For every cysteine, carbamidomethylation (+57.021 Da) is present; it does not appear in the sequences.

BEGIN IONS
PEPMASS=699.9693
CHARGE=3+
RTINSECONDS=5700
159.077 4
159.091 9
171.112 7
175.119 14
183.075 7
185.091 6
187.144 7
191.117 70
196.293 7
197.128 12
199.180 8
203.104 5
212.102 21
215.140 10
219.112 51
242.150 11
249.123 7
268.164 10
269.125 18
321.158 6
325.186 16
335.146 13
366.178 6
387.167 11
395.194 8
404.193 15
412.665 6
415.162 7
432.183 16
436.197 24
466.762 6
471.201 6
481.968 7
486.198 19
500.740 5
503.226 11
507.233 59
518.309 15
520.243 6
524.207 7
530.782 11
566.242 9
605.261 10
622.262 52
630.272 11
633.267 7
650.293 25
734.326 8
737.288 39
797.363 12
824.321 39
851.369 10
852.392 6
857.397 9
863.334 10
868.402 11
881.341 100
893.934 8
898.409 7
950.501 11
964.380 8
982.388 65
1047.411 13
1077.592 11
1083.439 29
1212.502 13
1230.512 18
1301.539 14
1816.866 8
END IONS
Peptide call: AFFPNGYAFTTGSDDATCR (confidence 99%)
Chemical formula: C92H128N24O31S | Bonds covered: 14 of 18 | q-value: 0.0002 | From protein: Guanine nucleotide-binding protein G(I)/G(S)/G(T) subunit beta-2 (GNB2, P62879) | Protein positions: 233-251 | Organism: Homo sapiens | Measured neutral mass: 2096.886 Da | Order not shown by the fragments: A1-F2, P4-Y7
Annotation:
y8: 881.341
a2: 191.117
y9: 982.388
y4: 507.233
y5: 622.262
b2: 219.112
y6: 737.288
y7: 824.321
y10: 1083.439
int. PNGYAF: 650.293
y3: 436.197
int. PN: 212.102
y11: 1230.512
int. PNG: 269.125
y12: 1301.539
y1: 175.119
y2: 335.146
y11-H2O: 1212.502
b7: 797.363
int. PNGYA: 503.226
b8: 868.402
b8-NH3: 851.369
y8-H2O: 863.334
y9-H2O: 964.380
int. FT: 249.123
b3: 366.178
int. TT-H2O: 185.091
y7++: 412.665
int. TT: 203.104
int. TG: 159.077

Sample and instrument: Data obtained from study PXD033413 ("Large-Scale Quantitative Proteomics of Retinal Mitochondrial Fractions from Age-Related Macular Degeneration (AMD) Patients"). In terms of species, the sample is from Homo sapiens. Conditions of this sample: material: retinal pigment epithelium, organelle-enriched fraction; clinical group: early AMD (Minnesota Grading System stage 2). Protease used: trypsin. These spectra were measured on Orbitrap Fusion Lumos.